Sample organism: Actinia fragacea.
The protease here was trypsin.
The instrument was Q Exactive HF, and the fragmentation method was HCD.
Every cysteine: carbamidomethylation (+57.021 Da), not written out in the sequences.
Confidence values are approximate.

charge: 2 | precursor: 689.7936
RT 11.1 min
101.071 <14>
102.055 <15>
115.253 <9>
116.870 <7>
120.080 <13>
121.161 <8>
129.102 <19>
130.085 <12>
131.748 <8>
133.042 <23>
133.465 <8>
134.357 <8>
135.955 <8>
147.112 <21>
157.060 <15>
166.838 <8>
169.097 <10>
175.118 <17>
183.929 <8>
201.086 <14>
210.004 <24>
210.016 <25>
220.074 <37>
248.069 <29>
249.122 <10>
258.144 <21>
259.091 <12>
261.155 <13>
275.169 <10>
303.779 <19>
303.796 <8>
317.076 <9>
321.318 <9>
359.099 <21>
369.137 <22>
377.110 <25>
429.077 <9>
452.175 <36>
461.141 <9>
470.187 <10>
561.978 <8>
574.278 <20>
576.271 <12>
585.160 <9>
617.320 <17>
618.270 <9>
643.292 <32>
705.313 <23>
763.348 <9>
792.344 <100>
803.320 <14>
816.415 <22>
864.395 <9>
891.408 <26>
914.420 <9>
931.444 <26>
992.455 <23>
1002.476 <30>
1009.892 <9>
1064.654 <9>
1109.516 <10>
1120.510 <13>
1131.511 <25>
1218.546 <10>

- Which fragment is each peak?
  147.112 y1 +K; 275.169 y2 +Q; 617.320 y5 +NEV; 816.415 y7 +QA; 931.444 y8 +D; 1002.476 y9 +A; 1131.511 y10 +E; 1218.546 y11 +S; 248.069 b2 +CS; 377.110 b3 +E; 129.102 y1-H2O; 130.085 y1-NH3; 258.144 y2-NH3; 914.420 y8-NH3; 359.099 b3-H2O; 133.042 a1; 220.074 a2; 101.071 imm(Q); 102.055 imm(E)

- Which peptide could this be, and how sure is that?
  CSEADQANEVQK (confidence 99%)